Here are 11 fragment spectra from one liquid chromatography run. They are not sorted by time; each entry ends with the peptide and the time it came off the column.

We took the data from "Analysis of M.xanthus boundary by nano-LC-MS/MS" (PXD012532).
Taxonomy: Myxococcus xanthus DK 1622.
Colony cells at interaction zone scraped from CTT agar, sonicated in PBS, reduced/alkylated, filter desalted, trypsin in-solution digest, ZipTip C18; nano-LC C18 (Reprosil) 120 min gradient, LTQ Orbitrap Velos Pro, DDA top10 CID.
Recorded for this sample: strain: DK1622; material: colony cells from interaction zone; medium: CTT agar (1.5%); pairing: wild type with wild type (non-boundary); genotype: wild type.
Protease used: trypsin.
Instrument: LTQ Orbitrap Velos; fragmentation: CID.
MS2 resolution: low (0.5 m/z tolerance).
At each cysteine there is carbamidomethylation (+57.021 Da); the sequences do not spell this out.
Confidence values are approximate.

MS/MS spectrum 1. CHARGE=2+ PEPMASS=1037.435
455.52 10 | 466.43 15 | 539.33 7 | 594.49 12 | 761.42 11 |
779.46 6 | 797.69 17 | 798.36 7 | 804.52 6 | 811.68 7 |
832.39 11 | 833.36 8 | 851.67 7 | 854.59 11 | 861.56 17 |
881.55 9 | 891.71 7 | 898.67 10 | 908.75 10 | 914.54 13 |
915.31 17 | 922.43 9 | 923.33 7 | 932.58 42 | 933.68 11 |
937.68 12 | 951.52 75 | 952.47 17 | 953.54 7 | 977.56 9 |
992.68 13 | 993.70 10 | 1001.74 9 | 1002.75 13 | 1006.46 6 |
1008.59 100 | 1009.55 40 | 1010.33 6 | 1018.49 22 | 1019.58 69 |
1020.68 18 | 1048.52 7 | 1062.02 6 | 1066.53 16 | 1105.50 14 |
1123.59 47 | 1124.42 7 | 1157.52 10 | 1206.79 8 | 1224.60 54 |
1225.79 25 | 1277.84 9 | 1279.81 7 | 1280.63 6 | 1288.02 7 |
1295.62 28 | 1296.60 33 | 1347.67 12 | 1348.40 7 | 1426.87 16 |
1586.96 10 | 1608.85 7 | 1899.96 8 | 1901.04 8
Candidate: SIGDDCMATDGPPYQGAYR, 0.99
Peak labels:
* 1008.59 = y9
* 951.52 = y8 or b9
* 1224.60 = y11
* 1123.59 = y10 or b11
* 1009.55 = y9 M+1
* 1295.62 = y12
* 1225.79 = y11 M+1
* 1426.87 = y13
* 1066.53 = b10
* 466.43 = y4
* 1105.50 = b11-H2O
* 594.49 = y5
* 937.68 = y17++
* 832.39 = b8-H2O
* 761.42 = b7-H2O
* 854.59 = y7
* 1586.96 = y14
* 1277.84 = y12-H2O
* 1899.96 = b18
* 833.36 = b8-H2O M+1
* 1901.04 = b18 M+1
* 1206.79 = y11-H2O
* 851.67 = y15++
* 1608.85 = b15
* 1048.52 = b10-H2O
* 779.46 = b7
Recorded at 62.2 min

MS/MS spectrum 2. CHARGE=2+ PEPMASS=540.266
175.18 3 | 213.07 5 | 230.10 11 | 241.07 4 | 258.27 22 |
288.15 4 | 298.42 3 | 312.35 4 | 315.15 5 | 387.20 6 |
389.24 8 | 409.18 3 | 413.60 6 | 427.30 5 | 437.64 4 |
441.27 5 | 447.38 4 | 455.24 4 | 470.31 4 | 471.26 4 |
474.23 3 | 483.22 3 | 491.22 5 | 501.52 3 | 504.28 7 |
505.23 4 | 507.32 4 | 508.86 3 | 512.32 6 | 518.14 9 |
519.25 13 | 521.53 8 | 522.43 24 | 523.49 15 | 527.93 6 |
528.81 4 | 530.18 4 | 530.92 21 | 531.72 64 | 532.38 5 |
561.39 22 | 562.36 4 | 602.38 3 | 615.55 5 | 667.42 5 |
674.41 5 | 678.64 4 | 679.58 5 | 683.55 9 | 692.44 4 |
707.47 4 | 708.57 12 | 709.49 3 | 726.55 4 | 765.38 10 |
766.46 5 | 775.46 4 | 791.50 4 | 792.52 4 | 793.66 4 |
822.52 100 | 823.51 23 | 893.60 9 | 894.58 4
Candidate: WAGGFGDTLR, 0.99
Peak labels:
* 822.52 = y8
* 531.72 = p-H2O++
* 823.51 = y8 M+1
* 561.39 = y5
* 258.27 = b2
* 519.25 = b5
* 708.57 = y6
* 230.10 = a2
* 765.38 = y7
* 893.60 = y9
* 389.24 = y3
* 504.28 = y4
* 766.46 = y7 M+1
* 315.15 = b3
* 562.36 = y5 M+1
* 288.15 = y2
* 792.52 = b8
* 894.58 = y9 M+1
* 175.18 = y1
* 709.49 = y6 M+1
Recorded at 68.1 min

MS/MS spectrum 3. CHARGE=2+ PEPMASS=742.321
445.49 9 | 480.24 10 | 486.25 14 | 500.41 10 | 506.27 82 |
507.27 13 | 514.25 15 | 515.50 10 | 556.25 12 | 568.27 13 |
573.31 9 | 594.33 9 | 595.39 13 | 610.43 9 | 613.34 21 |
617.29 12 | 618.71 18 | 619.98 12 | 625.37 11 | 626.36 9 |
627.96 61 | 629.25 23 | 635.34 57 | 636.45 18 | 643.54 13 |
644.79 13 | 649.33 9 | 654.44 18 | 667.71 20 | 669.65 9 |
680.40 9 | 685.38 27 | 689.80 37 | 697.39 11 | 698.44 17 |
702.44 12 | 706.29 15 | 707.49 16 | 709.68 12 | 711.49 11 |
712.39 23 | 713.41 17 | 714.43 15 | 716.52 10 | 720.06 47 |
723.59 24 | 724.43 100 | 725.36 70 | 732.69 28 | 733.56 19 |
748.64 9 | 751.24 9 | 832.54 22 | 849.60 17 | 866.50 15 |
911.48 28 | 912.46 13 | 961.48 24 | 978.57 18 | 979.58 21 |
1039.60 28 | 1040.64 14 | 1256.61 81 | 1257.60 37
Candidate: NIGCQYLEGCNR, 0.99
Peak labels:
* 506.27 = y4
* 1256.61 = y10
* 635.34 = y5
* 1257.60 = y10 M+1
* 1039.60 = y8
* 911.48 = y7
* 685.38 = y11++
* 961.48 = b8-NH3
* 636.45 = y5 M+1
* 978.57 = b8
* 849.60 = b7
* 1040.64 = y8 M+1
* 912.46 = y7 M+1
* 507.27 = y4 M+1
* 617.29 = y5-H2O
* 556.25 = b5-NH3
* 573.31 = b5
Recorded at 56.1 min

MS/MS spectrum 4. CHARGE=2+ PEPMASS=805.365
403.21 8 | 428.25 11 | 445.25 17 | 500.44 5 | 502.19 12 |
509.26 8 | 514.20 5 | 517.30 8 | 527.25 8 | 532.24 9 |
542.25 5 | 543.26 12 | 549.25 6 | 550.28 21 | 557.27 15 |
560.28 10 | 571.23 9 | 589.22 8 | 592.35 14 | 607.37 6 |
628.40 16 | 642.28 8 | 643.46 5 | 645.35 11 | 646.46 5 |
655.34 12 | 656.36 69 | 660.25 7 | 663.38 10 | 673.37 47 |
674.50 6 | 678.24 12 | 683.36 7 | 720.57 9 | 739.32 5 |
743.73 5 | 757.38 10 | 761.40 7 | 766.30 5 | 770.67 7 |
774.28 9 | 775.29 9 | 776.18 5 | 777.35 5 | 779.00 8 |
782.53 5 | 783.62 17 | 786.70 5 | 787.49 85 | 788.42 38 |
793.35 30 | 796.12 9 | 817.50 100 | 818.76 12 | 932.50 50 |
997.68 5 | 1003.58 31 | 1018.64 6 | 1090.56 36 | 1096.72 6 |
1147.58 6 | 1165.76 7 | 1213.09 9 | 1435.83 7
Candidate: EDFQSADPQFGNVR, 0.99
Peak labels:
* 817.50 = y7
* 932.50 = y8
* 1090.56 = y10
* 1003.58 = y9
* 793.35 = b7
* 445.25 = y4
* 592.35 = y5
* 678.24 = b6
* 502.19 = b4-H2O
* 428.25 = y4-NH3
* 720.57 = y6
* 775.29 = b7-H2O
* 589.22 = b5-H2O
* 683.36 = y12++
* 660.25 = b6-H2O
* 1147.58 = b10-H2O
* 607.37 = b5
* 776.18 = b7-H2O M+1
Recorded at 61.8 min

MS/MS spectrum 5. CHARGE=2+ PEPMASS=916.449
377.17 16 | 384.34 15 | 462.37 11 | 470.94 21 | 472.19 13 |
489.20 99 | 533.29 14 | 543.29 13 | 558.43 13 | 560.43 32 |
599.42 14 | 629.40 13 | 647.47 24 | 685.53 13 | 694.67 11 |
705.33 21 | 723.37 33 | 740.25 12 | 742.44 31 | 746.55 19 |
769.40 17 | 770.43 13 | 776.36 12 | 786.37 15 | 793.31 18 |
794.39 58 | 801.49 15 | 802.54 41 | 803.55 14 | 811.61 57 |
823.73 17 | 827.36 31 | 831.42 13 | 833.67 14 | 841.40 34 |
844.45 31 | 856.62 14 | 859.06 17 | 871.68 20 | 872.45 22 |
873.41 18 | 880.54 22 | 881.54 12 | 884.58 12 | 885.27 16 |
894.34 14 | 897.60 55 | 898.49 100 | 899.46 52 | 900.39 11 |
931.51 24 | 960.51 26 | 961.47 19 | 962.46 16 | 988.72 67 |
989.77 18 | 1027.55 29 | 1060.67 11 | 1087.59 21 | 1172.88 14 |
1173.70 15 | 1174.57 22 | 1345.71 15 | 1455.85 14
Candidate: MNAAVEEVGGNLNGVTTR, 0.99
Peak labels:
* 988.72 = y10
* 794.39 = y16++
* 723.37 = y14++
* 844.45 = b8
* 827.36 = b8-NH3
* 742.44 = y7-H2O
* 931.51 = y9
* 647.47 = y6
* 1087.59 = y11
* 989.77 = y10 M+1
* 377.17 = y3
* 1345.71 = y13
* 1455.85 = b15
* 533.29 = y5
* 629.40 = y6-H2O
Recorded at 63.8 min

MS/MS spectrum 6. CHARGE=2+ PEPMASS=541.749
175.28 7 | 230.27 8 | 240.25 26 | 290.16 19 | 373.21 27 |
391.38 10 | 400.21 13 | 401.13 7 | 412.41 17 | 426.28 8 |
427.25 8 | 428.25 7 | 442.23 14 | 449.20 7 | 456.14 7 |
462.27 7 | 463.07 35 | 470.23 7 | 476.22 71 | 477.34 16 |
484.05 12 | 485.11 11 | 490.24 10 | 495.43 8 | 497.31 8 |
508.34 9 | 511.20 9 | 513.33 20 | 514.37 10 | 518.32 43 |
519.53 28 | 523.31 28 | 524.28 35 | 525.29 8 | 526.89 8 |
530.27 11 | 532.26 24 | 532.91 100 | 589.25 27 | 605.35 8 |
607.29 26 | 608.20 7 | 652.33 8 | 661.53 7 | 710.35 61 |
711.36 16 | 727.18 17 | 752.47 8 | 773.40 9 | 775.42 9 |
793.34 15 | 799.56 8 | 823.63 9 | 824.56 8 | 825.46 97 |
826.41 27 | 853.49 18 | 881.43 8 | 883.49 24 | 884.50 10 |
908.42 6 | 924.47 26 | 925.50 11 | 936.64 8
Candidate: GTVDYAWDR, 0.99
Peak labels:
* 532.91 = p-H2O++
* 825.46 = y6
* 476.22 = y3
* 710.35 = y5
* 518.32 = b5-H2O
* 463.07 = y7++
* 373.21 = b4
* 826.41 = y6 M+1
* 589.25 = b6-H2O
* 240.25 = b3-H2O
* 607.29 = b6
* 924.47 = y7
* 513.33 = y8++
* 290.16 = y2
* 711.36 = y5 M+1
* 477.34 = y3 M+1
* 793.34 = b7
* 925.50 = y7 M+1
* 530.27 = y4-NH3
* 775.42 = b7-H2O
* 230.27 = a3
* 175.28 = y1
* 608.20 = b6 M+1
* 908.42 = b8
Recorded at 58.9 min

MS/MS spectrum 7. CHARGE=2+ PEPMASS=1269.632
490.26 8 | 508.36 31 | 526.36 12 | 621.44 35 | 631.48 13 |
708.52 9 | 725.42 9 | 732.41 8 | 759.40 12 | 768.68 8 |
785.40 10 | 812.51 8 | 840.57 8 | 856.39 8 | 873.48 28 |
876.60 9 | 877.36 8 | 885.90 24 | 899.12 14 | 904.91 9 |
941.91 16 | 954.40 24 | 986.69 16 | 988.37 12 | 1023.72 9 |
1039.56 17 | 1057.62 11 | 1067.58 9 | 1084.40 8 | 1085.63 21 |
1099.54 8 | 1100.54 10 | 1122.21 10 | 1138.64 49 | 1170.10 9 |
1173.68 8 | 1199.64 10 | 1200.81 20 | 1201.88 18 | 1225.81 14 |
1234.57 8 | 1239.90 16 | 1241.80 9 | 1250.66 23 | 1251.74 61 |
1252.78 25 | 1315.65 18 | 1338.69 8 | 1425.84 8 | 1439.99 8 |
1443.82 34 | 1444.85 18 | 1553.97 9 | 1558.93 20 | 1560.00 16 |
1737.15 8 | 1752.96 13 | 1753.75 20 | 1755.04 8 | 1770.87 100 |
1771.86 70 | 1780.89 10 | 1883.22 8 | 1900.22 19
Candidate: (pyro)-QAIETLEPDDKDTLLNQVNAAEK, 0.99
Peak labels:
* 1770.87 = y16
* 1771.86 = y16 M+1
* 621.44 = b6-H2O
* 1443.82 = y13
* 508.36 = b5-H2O
* 873.48 = y8
* 1558.93 = y14
* 1200.81 = y11
* 1900.22 = y17
* 1315.65 = y12
* 1444.85 = y13 M+1
* 1201.88 = y11 M+1
* 1560.00 = y14 M+1
* 986.69 = y9
* 1752.96 = y16-H2O
* 631.48 = y6
* 759.40 = y7
* 526.36 = b5
* 1057.62 = y19++
* 1122.21 = y20++
* 1067.58 = a10
* 856.39 = y8-NH3
* 1099.54 = y10
* 1338.69 = b12
* 1425.84 = y13-H2O
* 1883.22 = y17-NH3
Recorded at 82.1 min

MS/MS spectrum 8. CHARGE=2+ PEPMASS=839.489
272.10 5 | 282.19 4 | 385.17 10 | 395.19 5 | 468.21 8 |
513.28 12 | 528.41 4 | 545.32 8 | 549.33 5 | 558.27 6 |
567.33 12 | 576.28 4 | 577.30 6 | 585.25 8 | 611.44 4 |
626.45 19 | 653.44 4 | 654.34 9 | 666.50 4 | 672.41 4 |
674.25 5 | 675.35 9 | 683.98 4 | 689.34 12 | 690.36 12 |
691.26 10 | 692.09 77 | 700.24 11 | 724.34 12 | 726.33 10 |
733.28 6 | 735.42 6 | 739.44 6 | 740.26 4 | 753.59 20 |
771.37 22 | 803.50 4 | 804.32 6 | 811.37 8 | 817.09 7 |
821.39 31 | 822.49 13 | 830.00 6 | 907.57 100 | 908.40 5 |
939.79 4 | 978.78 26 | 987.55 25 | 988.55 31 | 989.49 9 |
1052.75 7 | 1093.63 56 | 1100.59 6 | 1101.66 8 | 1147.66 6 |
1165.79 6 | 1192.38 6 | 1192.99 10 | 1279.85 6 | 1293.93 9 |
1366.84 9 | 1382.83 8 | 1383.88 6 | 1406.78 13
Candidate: LVVSSVDAPALLQLPR, 0.90
Peak labels:
* 907.57 = y8
* 1093.63 = y10
* 978.78 = y9
* 771.37 = b8
* 753.59 = b8-H2O
* 626.45 = y5
* 1406.78 = b14
* 567.33 = b6-H2O
* 513.28 = y4
* 700.24 = b7
* 385.17 = y3
* 1293.93 = b13
* 1366.84 = y13
* 468.21 = b5-H2O
* 585.25 = b6
* 1052.75 = b11
* 1165.79 = b12
* 739.44 = y6
* 1147.66 = b12-H2O
* 1279.85 = y12
* 272.10 = y2
* 908.40 = y8 M+1
* 683.98 = y13++
* 672.41 = a7
* 740.26 = y6 M+1
Recorded at 88.6 min

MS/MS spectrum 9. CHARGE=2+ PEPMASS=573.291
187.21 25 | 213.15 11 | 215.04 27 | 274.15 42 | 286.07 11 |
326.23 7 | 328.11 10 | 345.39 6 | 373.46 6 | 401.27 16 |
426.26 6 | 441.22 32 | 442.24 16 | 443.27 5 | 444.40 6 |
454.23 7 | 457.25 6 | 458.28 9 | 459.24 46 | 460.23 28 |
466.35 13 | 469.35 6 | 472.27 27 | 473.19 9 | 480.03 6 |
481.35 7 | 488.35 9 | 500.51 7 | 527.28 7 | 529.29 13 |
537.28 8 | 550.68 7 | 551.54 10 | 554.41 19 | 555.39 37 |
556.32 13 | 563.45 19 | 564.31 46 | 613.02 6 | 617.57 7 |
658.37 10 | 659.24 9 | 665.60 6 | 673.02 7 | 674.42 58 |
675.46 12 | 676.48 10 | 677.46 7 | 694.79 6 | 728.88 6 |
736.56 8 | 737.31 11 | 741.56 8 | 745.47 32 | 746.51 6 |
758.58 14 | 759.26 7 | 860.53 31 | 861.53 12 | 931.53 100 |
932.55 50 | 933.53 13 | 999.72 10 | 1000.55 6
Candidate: DVADAGEDIIK, 0.99
Peak labels:
* 931.53 = y9
* 674.42 = y6
* 932.55 = y9 M+1
* 564.31 = p-H2O++
* 745.47 = y7
* 860.53 = y8
* 472.27 = b5
* 215.04 = b2
* 187.21 = a2
* 401.27 = b4
* 529.29 = b6
* 466.35 = y9++
* 675.46 = y6 M+1
* 861.53 = y8 M+1
* 286.07 = b3
* 658.37 = b7
* 488.35 = y4
* 473.19 = b5 M+1
* 454.23 = b5-H2O
* 746.51 = y7 M+1
Recorded at 59.1 min

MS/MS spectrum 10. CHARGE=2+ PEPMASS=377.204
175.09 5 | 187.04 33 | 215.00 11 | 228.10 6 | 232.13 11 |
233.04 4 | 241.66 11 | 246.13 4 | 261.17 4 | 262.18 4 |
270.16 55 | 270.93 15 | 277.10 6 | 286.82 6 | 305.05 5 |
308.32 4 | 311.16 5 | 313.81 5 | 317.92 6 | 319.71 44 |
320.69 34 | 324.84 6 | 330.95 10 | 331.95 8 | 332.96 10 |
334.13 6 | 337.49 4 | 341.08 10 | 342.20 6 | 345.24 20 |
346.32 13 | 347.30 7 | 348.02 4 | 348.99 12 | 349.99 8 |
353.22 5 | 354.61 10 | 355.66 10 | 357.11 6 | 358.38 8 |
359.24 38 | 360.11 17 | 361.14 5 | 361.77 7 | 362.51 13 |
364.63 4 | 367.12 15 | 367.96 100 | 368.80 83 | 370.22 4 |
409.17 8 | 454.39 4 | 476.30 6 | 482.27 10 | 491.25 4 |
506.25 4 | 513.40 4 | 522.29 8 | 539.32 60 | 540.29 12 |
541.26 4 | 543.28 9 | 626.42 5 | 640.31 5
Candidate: DVGHLGR, 0.99
Peak labels:
* 367.96 = p-H2O++
* 539.32 = y5
* 270.16 = y5++
* 319.71 = y6++
* 187.04 = a2
* 345.24 = y3
* 540.29 = y5 M+1
* 232.13 = y2
* 215.00 = b2
* 241.66 = y4++
* 482.27 = y4
* 409.17 = b4
* 175.09 = y1
Recorded at 34.7 min

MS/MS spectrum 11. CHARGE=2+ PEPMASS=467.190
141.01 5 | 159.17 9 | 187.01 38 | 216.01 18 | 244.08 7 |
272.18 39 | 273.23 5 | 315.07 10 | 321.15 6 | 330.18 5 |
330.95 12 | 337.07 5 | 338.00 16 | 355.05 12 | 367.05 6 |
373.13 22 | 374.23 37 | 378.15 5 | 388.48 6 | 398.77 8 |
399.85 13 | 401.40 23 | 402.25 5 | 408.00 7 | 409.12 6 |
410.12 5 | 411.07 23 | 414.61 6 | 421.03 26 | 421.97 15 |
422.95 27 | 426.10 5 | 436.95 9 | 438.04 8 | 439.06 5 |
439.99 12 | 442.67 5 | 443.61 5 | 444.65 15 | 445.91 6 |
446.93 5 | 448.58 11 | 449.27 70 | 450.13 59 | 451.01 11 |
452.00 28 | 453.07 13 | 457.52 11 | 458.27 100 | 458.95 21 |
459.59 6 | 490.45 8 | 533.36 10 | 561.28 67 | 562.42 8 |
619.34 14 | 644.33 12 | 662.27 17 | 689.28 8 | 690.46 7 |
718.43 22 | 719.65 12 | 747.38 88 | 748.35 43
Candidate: GEGECEPR, 0.99
Peak labels:
* 458.27 = p-H2O++
* 747.38 = y6
* 561.28 = y4
* 748.35 = y6 M+1
* 272.18 = y2
* 187.01 = b2
* 374.23 = y6++
* 373.13 = b4
* 662.27 = b6
* 355.05 = b4-H2O
* 159.17 = a2
* 562.42 = y4 M+1
* 244.08 = b3
Recorded at 28.0 min